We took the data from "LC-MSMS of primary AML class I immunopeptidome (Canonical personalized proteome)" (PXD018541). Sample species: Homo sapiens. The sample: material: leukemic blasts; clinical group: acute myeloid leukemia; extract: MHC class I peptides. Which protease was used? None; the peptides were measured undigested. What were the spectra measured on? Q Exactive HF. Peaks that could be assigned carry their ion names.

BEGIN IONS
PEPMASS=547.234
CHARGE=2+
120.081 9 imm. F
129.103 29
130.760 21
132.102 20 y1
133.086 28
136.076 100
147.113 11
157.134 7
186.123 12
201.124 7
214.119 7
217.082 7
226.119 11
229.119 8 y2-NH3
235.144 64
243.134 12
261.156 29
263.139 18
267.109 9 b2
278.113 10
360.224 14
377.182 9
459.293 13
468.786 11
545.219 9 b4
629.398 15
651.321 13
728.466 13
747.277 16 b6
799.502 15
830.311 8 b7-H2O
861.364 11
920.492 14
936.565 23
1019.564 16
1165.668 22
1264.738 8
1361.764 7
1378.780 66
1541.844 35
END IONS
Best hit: HEFMSDTNL
Reliability: 0.90
Modifications: none | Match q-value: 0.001 | Species: Homo sapiens | Neutral mass: 1092.453 Da | Stretches of unproven order: H1-E2, F3-M4, S5-D6, T7-N8